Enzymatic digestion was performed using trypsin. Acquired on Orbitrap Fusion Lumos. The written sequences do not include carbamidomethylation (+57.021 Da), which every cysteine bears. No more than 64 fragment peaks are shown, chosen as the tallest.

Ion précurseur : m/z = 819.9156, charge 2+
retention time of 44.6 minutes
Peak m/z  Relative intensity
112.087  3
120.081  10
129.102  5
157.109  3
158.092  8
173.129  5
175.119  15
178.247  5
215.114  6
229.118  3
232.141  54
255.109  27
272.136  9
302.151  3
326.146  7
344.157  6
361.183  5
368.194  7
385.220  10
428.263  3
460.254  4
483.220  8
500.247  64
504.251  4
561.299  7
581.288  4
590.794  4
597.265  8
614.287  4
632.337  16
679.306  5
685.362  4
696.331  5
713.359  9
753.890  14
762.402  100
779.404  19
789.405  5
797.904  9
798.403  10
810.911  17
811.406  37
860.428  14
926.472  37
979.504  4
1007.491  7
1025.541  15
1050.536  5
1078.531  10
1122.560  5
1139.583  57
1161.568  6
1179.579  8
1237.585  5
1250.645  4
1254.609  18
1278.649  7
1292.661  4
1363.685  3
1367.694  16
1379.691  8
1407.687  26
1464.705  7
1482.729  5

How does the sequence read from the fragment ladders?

The 2+ precursor at m/z 819.9156 corresponds to a neutral mass of 1637.817 Da.

y ions: C-terminus first, starting mass water plus a proton (19.018):
y1 175.119: +156.101 = R
y2 232.141: +57.022 = G
y3 361.183: +129.042 = E
y4 460.254: +99.071 = V
y5 561.299: +101.045 = T
y6 632.337: +71.038 = A
y7 779.404: +147.067 = F
y8 926.472: +147.068 = F
y9 1025.541: +99.069 = V
y10 1139.583: +114.042 = N
y11 1254.609: +115.026 = D
y12 1367.694: +113.085 = L/I
From the end of the y ladder to the whole peptide (MH+): 271.13 = a mass that would fit D + R

b-ion ladder, read starting at the N-terminus, from a single proton (1.007):
b2 272.136: +271.129 = a mass that would fit D + R
b3 385.220: +113.084 = L/I
b4 500.247: +115.027 = D
b5 614.287: +114.040 = N
b6 713.359: +99.072 = V
b7 860.428: +147.069 = F
b8 1007.491: +147.063 = F
b9 1078.531: +71.040 = A
b10 1179.579: +101.048 = T
b11 1278.649: +99.070 = V
b12 1407.687: +129.038 = E
b13 1464.705: +57.018 = G
From the final b ion to the whole peptide (MH+ minus water): 156.11 = R

What the steps support is <271.129>LDNVFFATVEGR; they leave the rest open. Mass does not tell L from I, so L stands for either.

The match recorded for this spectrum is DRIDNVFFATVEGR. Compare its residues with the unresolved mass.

- DR: calculated 271.128, observed 271.129
Total: 1637.816 Da calculated, 1637.817 Da from the precursor.

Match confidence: very strong
Peak identities: 112.087 is R-NH3 immonium, 120.081 is F immonium, 157.109 is y1-H2O, 158.092 is y1-NH3, 175.119 is y1, 215.114 is y2-NH3, 229.118 is internal ID, 232.141 is y2, 255.109 is b2-NH3, 272.136 is b2, 344.157 is y3-NH3, 361.183 is y3, 368.194 is b3-NH3, 385.220 is b3, 460.254 is y4, 483.220 is b4-NH3, 500.247 is b4, 504.251 is b8 2+, 561.299 is y5, 581.288 is b10-H2O 2+, 597.265 is b5-NH3, 614.287 is b5, 632.337 is y6, 685.362 is a6, 696.331 is b6-NH3, 713.359 is b6, 753.890 is y13-NH3 2+, 762.402 is y13 2+, 779.404 is y7, 810.911 is parent-H2O 2+, 811.406 is parent-NH3 2+, 860.428 is b7, 926.472 is y8, 979.504 is a8, 1007.491 is b8, 1025.541 is y9, 1050.536 is a9, 1078.531 is b9, 1122.560 is y10-NH3, 1139.583 is y10, 1161.568 is b10-H2O, 1179.579 is b10, 1237.585 is y11-NH3, 1250.645 is a11, 1254.609 is y11, 1278.649 is b11, 1367.694 is y12, 1379.691 is a12, 1407.687 is b12, 1464.705 is b13